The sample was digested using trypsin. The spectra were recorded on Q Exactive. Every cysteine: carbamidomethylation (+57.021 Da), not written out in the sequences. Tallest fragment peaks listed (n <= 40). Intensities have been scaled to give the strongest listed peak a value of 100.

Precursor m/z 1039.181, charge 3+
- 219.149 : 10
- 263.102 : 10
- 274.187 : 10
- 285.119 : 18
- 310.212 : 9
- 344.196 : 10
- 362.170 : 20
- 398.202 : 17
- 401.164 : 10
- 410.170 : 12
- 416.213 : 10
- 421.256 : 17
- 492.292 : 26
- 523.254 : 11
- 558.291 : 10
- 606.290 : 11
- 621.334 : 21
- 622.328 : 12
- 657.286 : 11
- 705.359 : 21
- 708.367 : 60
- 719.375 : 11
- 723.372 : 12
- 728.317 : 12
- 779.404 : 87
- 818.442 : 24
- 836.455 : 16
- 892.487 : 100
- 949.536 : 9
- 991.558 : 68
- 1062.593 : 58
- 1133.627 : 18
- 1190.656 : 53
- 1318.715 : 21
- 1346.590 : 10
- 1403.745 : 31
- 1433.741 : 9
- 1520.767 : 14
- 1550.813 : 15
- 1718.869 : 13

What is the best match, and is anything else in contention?
VFDFLTLLQCCPTSDGAGAAVLASEAFVR (almost certain)

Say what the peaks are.
219.149 -> a(2), 263.102 -> internal FD, 274.187 -> y(2), 362.170 -> b(3), 401.164 -> internal PTSD, 410.170 -> internal FDF, 421.256 -> y(3), 492.292 -> y(4), 523.254 -> internal FDFL, 621.334 -> y(5), 622.328 -> b(5), 705.359 -> b(6)-H2O, 708.367 -> y(6), 723.372 -> b(6), 779.404 -> y(7), 818.442 -> b(7)-H2O, 836.455 -> b(7), 892.487 -> y(8), 949.536 -> b(8), 991.558 -> y(9), 1062.593 -> y(10), 1133.627 -> y(11), 1190.656 -> y(12), 1318.715 -> y(14), 1433.741 -> y(15), 1520.767 -> y(16), 1718.869 -> y(18)

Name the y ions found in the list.
y2, y3, y4, y5, y6, y7, y8, y9, y10, y11, y12, y14, y15, y16 and y18.

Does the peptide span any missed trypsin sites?
Zero.